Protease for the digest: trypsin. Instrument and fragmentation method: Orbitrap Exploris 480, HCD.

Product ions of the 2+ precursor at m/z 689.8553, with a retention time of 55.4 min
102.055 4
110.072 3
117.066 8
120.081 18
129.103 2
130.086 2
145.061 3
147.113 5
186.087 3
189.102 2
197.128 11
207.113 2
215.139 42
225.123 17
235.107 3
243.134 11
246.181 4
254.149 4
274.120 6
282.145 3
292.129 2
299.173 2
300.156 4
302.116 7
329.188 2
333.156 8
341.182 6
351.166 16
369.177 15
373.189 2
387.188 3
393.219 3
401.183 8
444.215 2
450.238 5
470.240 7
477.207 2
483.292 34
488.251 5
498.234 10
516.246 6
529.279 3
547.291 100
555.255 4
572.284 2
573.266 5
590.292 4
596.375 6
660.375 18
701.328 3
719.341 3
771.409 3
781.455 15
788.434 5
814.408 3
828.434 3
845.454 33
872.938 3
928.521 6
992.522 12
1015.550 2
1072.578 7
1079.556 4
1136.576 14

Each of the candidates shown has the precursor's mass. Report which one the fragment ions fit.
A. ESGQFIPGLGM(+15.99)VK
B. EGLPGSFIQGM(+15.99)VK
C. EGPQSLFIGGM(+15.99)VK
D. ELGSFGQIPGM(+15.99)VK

Which one? D, ELGSFGQIPGM(+15.99)VK. Series b and y, matched ions: 4 for A, 6 for B, 4 for C and 15 for D.

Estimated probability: 99%
Peaks accounted for:
m/z 547.291: y5
m/z 215.139: a2
m/z 483.292: y5-CH4SO
m/z 845.454: y8
m/z 120.081: imm. F
m/z 660.375: y6
m/z 225.123: b2-H2O
m/z 781.455: y8-CH4SO
m/z 369.177: b4-H2O
m/z 1136.576: y11
m/z 992.522: y9
m/z 243.134: b2
m/z 333.156: int FGQ
m/z 117.066: int GS-CO
m/z 401.183: int PGM(+15.99)V
m/z 1072.578: y11-CH4SO
m/z 302.116: int PGM(+15.99)
m/z 928.521: y9-CH4SO
m/z 274.120: int GSF-H2O
m/z 596.375: y6-CH4SO
m/z 516.246: b5-H2O
m/z 573.266: b6-H2O
m/z 788.434: y7
m/z 147.113: y1
m/z 488.251: y9-NH3^2
m/z 450.238: y4
m/z 246.181: y2
m/z 102.055: a1
m/z 300.156: b3
m/z 1079.556: y10
m/z 282.145: b3-H2O
m/z 145.061: int GS
m/z 828.434: y8-NH3
m/z 701.328: b7-H2O
m/z 387.188: b4
m/z 235.107: int SF
m/z 771.409: y7-NH3
m/z 719.341: b7
m/z 186.087: int GQ
m/z 814.408: b8-H2O
m/z 393.219: y3
m/z 207.113: int SF-CO
m/z 129.103: y1-H2O
m/z 299.173: int GQI
m/z 1015.550: y10-CH4SO
m/z 130.086: y1-NH3
m/z 292.129: int GSF